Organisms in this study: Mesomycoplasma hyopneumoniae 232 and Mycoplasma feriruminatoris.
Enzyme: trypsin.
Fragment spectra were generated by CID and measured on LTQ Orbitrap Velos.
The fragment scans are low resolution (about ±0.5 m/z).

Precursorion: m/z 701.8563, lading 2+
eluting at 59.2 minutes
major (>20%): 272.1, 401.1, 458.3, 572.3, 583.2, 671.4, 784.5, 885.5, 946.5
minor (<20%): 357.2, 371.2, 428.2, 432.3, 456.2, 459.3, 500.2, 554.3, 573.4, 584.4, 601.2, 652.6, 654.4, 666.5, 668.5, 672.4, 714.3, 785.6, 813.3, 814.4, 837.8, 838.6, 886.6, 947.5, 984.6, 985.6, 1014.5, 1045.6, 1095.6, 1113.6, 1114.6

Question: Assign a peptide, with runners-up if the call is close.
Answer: EC(+57.02)EVTIVNSVPR, confident, 99%

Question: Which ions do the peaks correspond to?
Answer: 272.1 y2 or b2-H2O, 371.2 y3, 401.1 b3-H2O, 458.3 y4, 459.3 y4 M+1, 500.2 b4-H2O, 554.3 y5-H2O, 572.3 y5, 573.4 y5 M+1, 601.2 b5-H2O, 654.4 y6-NH3, 671.4 y6, 672.4 y6 M+1, 714.3 b6-H2O, 784.5 y7, 785.6 y7 M+1, 813.3 b7-H2O, 814.4 b7-H2O M+1, 885.5 y8, 886.6 y8 M+1, 984.6 y9, 985.6 y9 M+1, 1014.5 b9-H2O, 1095.6 y10-H2O, 1113.6 y10, 1114.6 y10 M+1

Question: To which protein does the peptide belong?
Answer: ABC transporter ATP binding protein (mhp611, Q5ZZU6, Mesomycoplasma hyopneumoniae), residues 185 to 196.